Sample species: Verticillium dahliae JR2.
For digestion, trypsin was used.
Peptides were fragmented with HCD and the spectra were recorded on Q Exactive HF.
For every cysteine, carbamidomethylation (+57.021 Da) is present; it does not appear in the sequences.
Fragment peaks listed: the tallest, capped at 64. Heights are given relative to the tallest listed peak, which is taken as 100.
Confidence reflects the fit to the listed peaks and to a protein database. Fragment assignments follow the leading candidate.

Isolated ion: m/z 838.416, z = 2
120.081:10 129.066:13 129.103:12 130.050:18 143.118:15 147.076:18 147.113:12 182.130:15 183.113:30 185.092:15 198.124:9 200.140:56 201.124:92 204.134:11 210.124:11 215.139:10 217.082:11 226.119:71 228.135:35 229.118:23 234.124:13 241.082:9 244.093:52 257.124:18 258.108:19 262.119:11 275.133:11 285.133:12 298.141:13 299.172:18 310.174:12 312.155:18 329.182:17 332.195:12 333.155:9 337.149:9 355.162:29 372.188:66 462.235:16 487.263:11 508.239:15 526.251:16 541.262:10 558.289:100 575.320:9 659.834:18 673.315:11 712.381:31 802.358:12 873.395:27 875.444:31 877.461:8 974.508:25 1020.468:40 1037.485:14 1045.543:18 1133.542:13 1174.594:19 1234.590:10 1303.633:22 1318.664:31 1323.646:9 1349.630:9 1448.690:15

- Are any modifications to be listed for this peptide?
  No, none to report.

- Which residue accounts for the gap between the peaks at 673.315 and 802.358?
  Observed difference: 129.043. Matching residue: glutamate (E). Residue mass: 129.043.

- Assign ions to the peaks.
  147.113 [y1], 332.195 [y3], 558.289 [y5], 673.315 [y6], 802.358 [y7], 873.395 [y8], 1020.468 [y9], 1133.542 [y10], 1234.590 [y11], 1349.630 [y12], 1448.690 [y13], 228.135 [b2], 129.103 [y1-H2O], 201.124 [y2-NH3], 541.262 [y5-NH3], 210.124 [b2-H2O], 310.174 [b3-NH3], 526.251 [b5-NH3], 200.140 [a2], 120.081 [Imm-F]

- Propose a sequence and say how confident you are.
  QVVDTLFAEDPENAK (0.99)

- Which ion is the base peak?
  m/z 558.289 = y5; the last 5 residues (PENAK), charge 1+.

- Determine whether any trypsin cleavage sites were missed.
  No missed sites.

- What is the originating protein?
  Cupin type-1 domain-containing protein (BJF96_g6168, A0A2J8DTG0), residues 420 to 434.